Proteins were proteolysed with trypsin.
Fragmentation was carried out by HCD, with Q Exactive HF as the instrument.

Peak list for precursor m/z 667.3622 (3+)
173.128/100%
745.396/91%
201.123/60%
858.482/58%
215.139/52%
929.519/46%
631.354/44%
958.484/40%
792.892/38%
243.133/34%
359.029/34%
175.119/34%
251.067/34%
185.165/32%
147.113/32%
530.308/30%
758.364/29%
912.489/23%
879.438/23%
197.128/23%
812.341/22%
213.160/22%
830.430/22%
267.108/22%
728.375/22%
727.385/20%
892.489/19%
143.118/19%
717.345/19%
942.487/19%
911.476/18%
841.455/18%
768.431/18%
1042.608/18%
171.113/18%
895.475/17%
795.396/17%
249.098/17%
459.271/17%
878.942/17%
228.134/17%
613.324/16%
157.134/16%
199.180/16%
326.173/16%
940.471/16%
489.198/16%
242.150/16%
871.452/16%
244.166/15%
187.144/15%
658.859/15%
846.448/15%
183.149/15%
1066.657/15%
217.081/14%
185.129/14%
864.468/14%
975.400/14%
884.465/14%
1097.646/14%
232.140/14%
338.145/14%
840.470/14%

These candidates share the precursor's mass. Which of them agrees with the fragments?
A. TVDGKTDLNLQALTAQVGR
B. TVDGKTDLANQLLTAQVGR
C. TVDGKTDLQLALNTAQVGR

Option: C; peptide: TVDGKTDLQLALNTAQVGR. Compare the matched b and y ions: 8 for A, 8 for B and 13 for C.

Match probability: 0.99
Peak identities: 157.13 = internal LA-CO, 173.13 = a2, 175.12 = y1, 185.13 = internal LA, 201.12 = b2, 217.08 = internal TD, 228.13 = internal LN, 232.14 = y2, 242.15 = internal LQ, 459.27 = y4, 530.31 = y5, 631.35 = y6, 717.35 = b7, 727.39 = y7-H2O, 728.38 = y7-NH3, 745.40 = y7, 830.43 = b8, 840.47 = y8-H2O, 841.46 = y8-NH3, 858.48 = y8, 912.49 = y9-NH3, 929.52 = y9, 940.47 = b9-H2O, 958.48 = b9, 1042.61 = y10